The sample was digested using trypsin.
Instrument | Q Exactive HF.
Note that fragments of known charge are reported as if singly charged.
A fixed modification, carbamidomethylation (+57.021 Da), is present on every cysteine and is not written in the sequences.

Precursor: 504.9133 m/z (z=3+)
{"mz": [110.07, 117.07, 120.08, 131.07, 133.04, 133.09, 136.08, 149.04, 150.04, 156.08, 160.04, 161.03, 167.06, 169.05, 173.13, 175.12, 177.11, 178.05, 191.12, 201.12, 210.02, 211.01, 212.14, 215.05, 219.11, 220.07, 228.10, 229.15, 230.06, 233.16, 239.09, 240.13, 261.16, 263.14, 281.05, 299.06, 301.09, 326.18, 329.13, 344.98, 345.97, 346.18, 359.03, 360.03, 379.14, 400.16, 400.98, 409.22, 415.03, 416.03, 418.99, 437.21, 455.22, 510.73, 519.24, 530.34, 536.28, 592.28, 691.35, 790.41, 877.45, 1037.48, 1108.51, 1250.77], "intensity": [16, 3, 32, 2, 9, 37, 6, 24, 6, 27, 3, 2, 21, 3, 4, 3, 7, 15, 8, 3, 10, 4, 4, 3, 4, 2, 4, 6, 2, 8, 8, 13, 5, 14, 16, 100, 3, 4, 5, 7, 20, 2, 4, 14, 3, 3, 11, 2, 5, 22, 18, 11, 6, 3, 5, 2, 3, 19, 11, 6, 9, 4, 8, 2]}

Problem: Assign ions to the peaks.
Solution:
mz,ion
156.08,y(1) +H
326.18,y(3) +GL
455.22,y(4) +E
592.28,y(5) +H
691.35,y(6) +V
346.18,y(6)(2+)
790.41,y(7) +V
877.45,y(8) +S
1037.48,y(9) +C
519.24,y(9)(2+)
1108.51,y(10) +A
437.21,y(4)-H2O
219.11,y(4)-H2O(2+)
240.13,b(3)-H2O
117.07,a(2)
379.14,FAC internal
110.07,immonium H
120.08,immonium F
133.04,immonium C(cam)

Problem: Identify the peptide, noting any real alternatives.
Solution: GSLFACSVVHEGLH (confident, 99%)

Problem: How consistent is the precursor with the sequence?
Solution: Theoretical m/z = 504.9136, thus error = -0.7 ppm.

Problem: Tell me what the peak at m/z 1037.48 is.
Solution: The peak at m/z 1037.48 belongs to y(9), i.e. the last 9 residues (CSVVHEGLH), charge 1+.